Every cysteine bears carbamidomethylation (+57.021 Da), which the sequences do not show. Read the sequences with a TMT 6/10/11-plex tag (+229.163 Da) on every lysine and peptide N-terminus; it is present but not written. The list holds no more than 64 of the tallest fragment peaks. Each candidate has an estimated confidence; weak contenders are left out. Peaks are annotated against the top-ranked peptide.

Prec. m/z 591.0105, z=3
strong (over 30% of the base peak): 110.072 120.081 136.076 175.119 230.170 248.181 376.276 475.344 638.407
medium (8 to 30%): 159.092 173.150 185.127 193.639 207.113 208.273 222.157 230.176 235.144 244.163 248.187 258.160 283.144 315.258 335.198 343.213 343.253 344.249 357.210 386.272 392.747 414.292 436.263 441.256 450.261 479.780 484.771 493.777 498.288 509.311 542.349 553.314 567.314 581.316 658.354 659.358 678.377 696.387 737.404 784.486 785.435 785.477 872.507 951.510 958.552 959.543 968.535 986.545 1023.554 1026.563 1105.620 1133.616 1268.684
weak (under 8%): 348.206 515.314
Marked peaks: y1 = 376.28; y2 = 475.34; y3 = 638.41; y4 = 785.48; y5 = 872.51; y6 = 959.54; b1 = 386.27; b1++ = 193.64; b2 = 515.31; b2++ = 258.16; b4++ = 357.21; b6++ = 450.26; b7 = 986.55; b7++ = 493.78; b8 = 1133.62; b8++ = 567.31; b2-NH3 = 498.29; b4-NH3 = 696.39; b4-H2O++ = 348.21; b6-H2O++ = 441.26; b7-H2O = 968.54; b7-H2O++ = 484.77; a7 = 958.55; a8 = 1105.62; imm(F) = 120.08; imm(Y) = 136.08; intact tag = 230.17
Candidates, best first:
- REPTVSSFYVK (secure)
Bond coverage: 9 of 10

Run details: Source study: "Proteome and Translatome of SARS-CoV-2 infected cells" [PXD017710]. Taxonomy: Homo sapiens. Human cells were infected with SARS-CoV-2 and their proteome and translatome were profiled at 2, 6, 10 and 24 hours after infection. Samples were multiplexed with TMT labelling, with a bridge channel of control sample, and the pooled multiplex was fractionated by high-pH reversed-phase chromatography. Sample details: run type: fraction series; material: cells; fraction: 6. enzyme=trypsin. Instrument: Q Exactive HF (fragmentation by HCD).